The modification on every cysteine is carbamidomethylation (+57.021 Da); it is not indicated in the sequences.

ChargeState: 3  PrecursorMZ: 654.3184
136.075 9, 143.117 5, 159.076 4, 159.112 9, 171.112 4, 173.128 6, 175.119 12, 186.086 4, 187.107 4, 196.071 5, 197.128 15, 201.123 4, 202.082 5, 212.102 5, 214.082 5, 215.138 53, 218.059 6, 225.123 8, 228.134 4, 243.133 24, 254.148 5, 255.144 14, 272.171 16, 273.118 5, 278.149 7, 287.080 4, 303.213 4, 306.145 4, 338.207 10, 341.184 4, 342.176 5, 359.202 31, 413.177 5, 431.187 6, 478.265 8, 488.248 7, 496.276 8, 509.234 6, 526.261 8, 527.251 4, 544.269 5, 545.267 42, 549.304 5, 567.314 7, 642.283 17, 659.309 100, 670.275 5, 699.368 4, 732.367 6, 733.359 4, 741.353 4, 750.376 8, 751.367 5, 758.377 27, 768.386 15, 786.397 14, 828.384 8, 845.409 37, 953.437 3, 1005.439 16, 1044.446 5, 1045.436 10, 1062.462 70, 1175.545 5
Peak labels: internal-LG-CO (143.117) | internal-GT (159.076) | internal-SV-CO (159.112) | internal-LG (171.112) | internal-SI-CO (173.128) | y1 (175.119) | internal-AN (186.086) | internal-SV (187.107) | internal-SI (201.123) | internal-NS (202.082) | a2 (215.138) | internal-GC (218.059) | b2-H2O (225.123) | b2 (243.133) | y2-NH3 (255.144) | y2 (272.171) | internal-ANS (273.118) | b3-H2O (338.207) | y3-NH3 (342.176) | y3 (359.202) | y4 (488.248) | b5-H2O (496.276) | y5-H2O (527.251) | y5 (545.267) | b6-H2O (567.314) | y6-NH3 (642.283) | y6 (659.309) | b7 (699.368) | y7-NH3 (741.353) | y7 (758.377) | b8-H2O (768.386) | b8 (786.397) | y8-NH3 (828.384) | y8 (845.409) | y9 (1005.439) | y10-H2O (1044.446) | y10-NH3 (1045.436) | y10 (1062.462) | y11 (1175.545)
Peptide call: EILGTANSIGCSVNGESPR [0.99]
Chemical formula: C79H133N25O31S
Calculated monoisotopic mass: 1959.9320 Da
Protein: 60S ribosomal protein L12 (PTTT1_LOCUS18237, A0A8J9TB18)
Species: Phaeodactylum tricornutum
Measured neutral mass: 1959.933 Da
Residues whose order the peaks leave open: E1-I2, L3-N7

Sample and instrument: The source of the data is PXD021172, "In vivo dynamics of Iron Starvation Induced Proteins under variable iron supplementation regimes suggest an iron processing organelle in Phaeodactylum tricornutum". Organism(s): Phaeodactylum tricornutum. The study follows the in vivo localisation of fluorescently tagged iron starvation induced proteins in the diatom Phaeodactylum tricornutum under different iron sources and iron status. A global proteomic analysis compared iron-deficient cells with iron-deficient cells exposed to the siderophore-analogue gallium-desferrichrome (Ga(III)-DFCH) to identify cellular responses to siderophores. Recorded for this sample: material: cells. Digested with trypsin. The mass spectrometer was Q Exactive Plus.